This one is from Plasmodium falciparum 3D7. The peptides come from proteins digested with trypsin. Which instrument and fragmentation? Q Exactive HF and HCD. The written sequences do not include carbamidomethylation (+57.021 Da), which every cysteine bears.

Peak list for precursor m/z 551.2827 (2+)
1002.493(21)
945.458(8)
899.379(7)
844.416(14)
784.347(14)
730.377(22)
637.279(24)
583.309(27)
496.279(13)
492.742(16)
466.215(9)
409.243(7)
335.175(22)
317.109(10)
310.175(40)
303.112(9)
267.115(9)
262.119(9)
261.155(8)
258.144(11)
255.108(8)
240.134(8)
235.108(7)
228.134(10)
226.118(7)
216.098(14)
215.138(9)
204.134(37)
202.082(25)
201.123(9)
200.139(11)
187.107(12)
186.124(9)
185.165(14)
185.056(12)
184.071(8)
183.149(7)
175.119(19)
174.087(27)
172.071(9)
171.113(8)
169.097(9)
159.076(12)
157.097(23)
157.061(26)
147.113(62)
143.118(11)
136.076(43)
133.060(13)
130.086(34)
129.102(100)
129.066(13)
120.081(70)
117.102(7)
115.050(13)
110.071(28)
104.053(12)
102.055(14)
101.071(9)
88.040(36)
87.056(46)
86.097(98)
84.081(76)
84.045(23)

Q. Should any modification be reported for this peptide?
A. None.

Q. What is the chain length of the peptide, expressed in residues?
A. The peptide has 10 residues.

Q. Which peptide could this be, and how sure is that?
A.
1. VGTNFSSVYK: confident, 99%

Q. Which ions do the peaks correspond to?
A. a2 at 129.102; immonium K-NH3 at 84.081; immonium F at 120.081; y1 at 147.113; immonium N at 87.056; immonium Y at 136.076; y2 at 310.175; y1-NH3 at 130.086; y5 at 583.309; b2 at 157.097; y6 at 730.377; y9 at 1002.493; y9-H2O^2 at 492.742; y7 at 844.416; y4 at 496.279; b3 at 258.144; b3-H2O at 240.134; y8 at 945.458; y3 at 409.243

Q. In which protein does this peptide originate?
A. FACT complex subunit (PF3D7_0517400, Q8I3T4), residues 319 to 328.

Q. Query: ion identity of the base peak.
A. At m/z 129.102 the ion is a2, which denotes the first 2 residues (VG), charge 1+, minus CO.

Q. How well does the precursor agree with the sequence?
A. The calculated value is m/z 551.2824, and the resulting error is +0.6 ppm.

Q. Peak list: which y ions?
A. y1, y2, y3, y4, y5, y6, y7, y8 and y9.